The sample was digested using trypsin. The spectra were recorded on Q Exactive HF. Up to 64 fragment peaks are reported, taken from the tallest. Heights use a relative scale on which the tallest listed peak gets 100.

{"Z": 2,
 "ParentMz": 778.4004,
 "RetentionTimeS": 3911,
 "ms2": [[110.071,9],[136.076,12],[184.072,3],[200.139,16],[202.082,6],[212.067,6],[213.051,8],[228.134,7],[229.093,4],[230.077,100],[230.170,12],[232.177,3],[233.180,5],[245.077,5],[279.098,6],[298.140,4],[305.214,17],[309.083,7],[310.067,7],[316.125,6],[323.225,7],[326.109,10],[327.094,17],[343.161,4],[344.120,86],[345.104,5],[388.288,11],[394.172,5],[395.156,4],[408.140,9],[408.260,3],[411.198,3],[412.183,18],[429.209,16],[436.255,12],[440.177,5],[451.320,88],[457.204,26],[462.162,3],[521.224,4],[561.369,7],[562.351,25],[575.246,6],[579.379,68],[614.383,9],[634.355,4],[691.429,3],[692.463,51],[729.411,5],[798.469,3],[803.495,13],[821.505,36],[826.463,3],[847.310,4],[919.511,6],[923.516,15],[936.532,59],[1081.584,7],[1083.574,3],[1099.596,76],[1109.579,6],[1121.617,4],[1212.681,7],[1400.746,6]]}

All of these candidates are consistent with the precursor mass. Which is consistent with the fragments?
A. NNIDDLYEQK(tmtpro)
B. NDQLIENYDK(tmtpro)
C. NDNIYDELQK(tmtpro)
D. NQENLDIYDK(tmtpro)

The answer is C. Tally of matched b and y ions: 5 for A, 3 for B, 10 for C and 2 for D.

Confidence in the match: 0.99
Ion assignments:
- 451.320: y1
- 579.379: y2
- 692.463: y3
- 821.505: y4
- 936.532: y5
- 1099.596: y6
- 1212.681: y7
- 230.077: b2
- 344.120: b3
- 457.204: b4
- 561.369: y2-H2O
- 562.351: y2-NH3
- 803.495: y4-H2O
- 919.511: y5-NH3
- 1081.584: y6-H2O
- 212.067: b2-H2O
- 213.051: b2-NH3
- 326.109: b3-H2O
- 327.094: b3-NH3
- 440.177: b4-NH3
- 847.310: b7-NH3
- 202.082: a2
- 316.125: a3
- 429.209: a4
- 200.139: int NI-CO
- 228.134: int NI
- 245.077: int DE
- 279.098: int YD
- 343.161: int DNI
- 408.140: int YDE
- 521.224: int IYDE
- 136.076: imm Y
- 305.214: whole tag